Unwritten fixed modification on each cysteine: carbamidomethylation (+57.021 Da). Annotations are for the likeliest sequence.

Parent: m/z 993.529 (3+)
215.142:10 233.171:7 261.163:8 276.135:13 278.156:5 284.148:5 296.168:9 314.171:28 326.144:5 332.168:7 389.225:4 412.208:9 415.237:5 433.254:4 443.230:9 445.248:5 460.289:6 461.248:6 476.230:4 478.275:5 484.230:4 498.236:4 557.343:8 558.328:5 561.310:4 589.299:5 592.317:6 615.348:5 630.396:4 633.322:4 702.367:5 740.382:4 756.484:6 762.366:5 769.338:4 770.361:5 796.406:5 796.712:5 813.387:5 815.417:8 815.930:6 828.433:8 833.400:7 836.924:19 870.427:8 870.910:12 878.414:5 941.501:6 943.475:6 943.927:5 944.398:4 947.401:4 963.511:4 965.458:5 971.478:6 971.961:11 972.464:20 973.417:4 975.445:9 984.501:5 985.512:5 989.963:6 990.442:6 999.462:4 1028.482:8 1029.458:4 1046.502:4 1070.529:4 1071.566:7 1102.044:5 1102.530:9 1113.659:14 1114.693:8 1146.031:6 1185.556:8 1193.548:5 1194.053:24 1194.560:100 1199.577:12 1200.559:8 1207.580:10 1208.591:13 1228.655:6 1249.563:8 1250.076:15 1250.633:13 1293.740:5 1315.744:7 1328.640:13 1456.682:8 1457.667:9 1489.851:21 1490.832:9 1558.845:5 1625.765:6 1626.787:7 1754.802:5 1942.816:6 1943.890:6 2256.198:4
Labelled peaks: y6 at 756.484, y9 at 1113.659, y9++ at 557.343, y11 at 1315.744, y14 at 1558.845, b2 at 215.142, y22-NH3++ at 1208.591, b20-H2O++ at 1046.502
Shortlist:
1. TLVTMGYSTEHSISGVSDPFLQVQILR	60%
2. another sequence or form	40%

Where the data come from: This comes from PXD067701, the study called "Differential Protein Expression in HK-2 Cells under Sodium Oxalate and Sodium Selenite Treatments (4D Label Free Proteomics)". The analysed material came from Homo sapiens. Digestion: trypsin. Data were collected with HCD fragmentation on Q Exactive.